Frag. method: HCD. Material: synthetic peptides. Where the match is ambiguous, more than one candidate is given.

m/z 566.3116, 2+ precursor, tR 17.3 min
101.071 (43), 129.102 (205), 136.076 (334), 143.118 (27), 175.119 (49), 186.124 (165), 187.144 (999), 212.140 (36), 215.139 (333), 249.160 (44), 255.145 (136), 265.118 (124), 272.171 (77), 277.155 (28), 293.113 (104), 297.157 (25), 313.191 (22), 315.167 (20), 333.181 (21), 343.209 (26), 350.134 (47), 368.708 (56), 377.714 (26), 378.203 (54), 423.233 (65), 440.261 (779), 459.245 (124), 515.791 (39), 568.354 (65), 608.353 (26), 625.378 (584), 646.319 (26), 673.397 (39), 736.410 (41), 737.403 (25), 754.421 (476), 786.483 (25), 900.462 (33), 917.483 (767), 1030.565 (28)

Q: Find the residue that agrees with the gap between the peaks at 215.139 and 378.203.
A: That is a gap of 163.064, so it matches tyrosine (Y) (residue mass 163.063).

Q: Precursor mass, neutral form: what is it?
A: That works out to 1130.609 Da: (m/z − 1.00728) × 2.

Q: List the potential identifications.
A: TLYEGKPAPR
Estimated confidence: near certain, 99%

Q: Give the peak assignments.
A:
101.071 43 unknown
129.102 205 unknown
136.076 334 immonium Y
143.118 27 unknown
175.119 49 y1
186.124 165 int. GK
187.144 999 a2
212.140 36 unknown
215.139 333 b2
249.160 44 int. LY-CO
255.145 136 y2-NH3
265.118 124 int. YE-CO
272.171 77 y2
277.155 28 int. LY
293.113 104 int. YE
297.157 25 int. EGK-H2O
313.191 22 y6++
315.167 20 int. EGK
333.181 21 unknown
343.209 26 y3
350.134 47 int. YEG
368.708 56 y7-H2O++
377.714 26 y7++
378.203 54 b3
423.233 65 y4-NH3
440.261 779 y4
459.245 124 y8++
515.791 39 y9++
568.354 65 y5
608.353 26 y6-NH3
625.378 584 y6
646.319 26 unknown
673.397 39 unknown
736.410 41 y7-H2O
737.403 25 unknown
754.421 476 y7
786.483 25 unknown
900.462 33 y8-NH3
917.483 767 y8
1030.565 28 y9

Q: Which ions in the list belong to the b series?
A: b2 and b3.

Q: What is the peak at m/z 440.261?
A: The peak at m/z 440.261 belongs to y4, i.e. the last 4 residues (PAPR), charge 1+.

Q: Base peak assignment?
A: The ion a2 gives the peak at m/z 187.144; it corresponds to the first 2 residues (TL), charge 1+, minus CO.